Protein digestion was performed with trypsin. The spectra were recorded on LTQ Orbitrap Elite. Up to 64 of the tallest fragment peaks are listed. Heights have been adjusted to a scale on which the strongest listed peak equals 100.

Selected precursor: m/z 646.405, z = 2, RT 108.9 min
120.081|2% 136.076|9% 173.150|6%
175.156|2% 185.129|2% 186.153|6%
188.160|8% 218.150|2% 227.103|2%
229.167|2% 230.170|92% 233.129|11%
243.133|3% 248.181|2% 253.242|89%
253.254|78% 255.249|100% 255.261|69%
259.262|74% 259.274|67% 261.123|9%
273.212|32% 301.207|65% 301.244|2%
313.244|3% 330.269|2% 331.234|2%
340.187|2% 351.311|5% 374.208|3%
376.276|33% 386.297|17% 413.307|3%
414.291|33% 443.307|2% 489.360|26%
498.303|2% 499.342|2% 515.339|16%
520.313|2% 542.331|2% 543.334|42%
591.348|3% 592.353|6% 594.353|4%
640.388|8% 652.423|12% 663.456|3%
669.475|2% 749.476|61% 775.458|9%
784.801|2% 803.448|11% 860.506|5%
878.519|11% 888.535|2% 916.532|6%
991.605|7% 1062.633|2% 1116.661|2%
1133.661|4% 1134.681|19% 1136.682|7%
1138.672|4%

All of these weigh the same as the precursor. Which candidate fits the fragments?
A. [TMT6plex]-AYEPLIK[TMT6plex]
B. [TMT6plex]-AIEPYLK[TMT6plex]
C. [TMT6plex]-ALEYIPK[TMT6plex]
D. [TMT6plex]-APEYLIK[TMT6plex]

(B)

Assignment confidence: high
Explained peaks:
- 230.170: tag ion
- 301.207: b1
- 749.476: y4
- 543.334: b3
- 376.276: y1
- 414.291: b2
- 273.212: a1
- 489.360: y2
- 386.297: a2
- 515.339: a3
- 652.423: y3
- 803.448: b5
- 878.519: y5
- 775.458: a5
- 136.076: immonium Y
- 640.388: b4
- 991.605: y6
- 916.532: b6
- 860.506: y5-18
- 374.208: int. PYL
- 888.535: a6
- 340.187: int. IEP